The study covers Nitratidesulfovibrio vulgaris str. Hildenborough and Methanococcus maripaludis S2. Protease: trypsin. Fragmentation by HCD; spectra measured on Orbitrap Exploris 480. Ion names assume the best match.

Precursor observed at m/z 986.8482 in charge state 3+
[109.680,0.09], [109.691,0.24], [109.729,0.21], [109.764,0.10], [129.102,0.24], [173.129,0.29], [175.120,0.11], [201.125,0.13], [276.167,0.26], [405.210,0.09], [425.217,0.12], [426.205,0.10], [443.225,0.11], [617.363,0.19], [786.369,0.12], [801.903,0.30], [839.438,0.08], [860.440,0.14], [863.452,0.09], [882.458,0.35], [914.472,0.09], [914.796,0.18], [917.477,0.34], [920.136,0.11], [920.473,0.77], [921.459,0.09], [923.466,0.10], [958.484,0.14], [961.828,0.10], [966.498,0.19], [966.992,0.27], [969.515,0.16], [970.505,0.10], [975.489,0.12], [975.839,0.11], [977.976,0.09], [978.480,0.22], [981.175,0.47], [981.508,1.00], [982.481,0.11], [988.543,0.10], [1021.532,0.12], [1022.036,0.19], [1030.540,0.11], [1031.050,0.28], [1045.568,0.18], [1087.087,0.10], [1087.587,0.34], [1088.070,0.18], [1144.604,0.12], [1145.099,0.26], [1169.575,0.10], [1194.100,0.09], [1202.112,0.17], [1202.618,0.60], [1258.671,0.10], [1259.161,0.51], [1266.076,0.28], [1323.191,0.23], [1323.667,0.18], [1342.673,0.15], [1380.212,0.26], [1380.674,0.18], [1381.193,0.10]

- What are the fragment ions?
  175.12 y1, 276.17 y2, 405.21 y3, 617.36 y5, 860.44 y7, 917.48 y8, 1045.57 y9, 966.50 y17^2+, 1030.54 y18^2+, 1087.09 y19^2+, 1144.60 y20^2+, 1202.11 y21^2+, 1258.67 y22^2+, 920.14 y25^3+, 201.13 b2, 443.23 b5, 786.37 b8, 1021.53 b19^2+, 1022.04 y18-NH3^2+, 425.22 b5-H2O, 426.21 b5-NH3, 173.13 a2, 981.18 precursor-NH3^3+, 966.99 y17^2+ iso1, 981.51 precursor-NH3^3+ iso1, 1145.10 y20^2+ iso1

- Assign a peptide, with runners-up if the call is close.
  {"SLNGALDDLKNVNSQSEKKGQDLVETR": "near certain"}